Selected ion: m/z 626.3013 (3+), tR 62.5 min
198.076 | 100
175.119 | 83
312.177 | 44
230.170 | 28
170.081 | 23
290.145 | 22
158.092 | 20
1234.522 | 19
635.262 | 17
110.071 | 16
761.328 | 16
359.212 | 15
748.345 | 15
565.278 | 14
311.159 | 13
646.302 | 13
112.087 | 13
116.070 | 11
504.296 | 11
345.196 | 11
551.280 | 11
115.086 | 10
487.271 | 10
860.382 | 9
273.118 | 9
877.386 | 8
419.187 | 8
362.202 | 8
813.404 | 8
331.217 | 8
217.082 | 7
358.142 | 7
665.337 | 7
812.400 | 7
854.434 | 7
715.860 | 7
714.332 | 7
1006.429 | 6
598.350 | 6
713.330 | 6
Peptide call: (+229.16)-EQRPMEELSEEDR 99%
Chemical formula: C73[13C]4H126N21[15N]O30S | Intensity explained: 50% | Cleavages seen: 11 of 12 | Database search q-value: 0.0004 | Protein: Formin-like protein 1 (FMNL1, O95466) | Taxon: Homo sapiens | Precursor neutral mass: 1875.882 Da
Peak assignments:
m/z 112.087: imm R-17
m/z 158.092: y(1)-17
m/z 175.119: y(1)
m/z 217.082: internal-SE
m/z 230.170: cleaved tag
m/z 273.118: y(2)-17
m/z 290.145: y(2)
m/z 331.217: a(1)
m/z 358.142: internal-PME
m/z 359.212: b(1)
m/z 362.202: b(4)-17^2+
m/z 419.187: y(3)
m/z 487.271: b(2)
m/z 565.278: b(7)^2+
m/z 635.262: y(5)
m/z 665.337: b(9)^2+
m/z 748.345: y(6)
m/z 854.434: b(5)-17
m/z 877.386: y(7)
m/z 1006.429: y(8)
m/z 1234.522: y(10)

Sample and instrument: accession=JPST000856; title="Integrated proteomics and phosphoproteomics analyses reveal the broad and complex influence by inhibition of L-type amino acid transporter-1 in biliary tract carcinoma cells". The sample is from Homo sapiens. Conditions of this sample: strain: KKU-100; material: biliary tract cancer cells; extract: whole proteome. Digestion protease: trypsin. Which instrument? Q Exactive.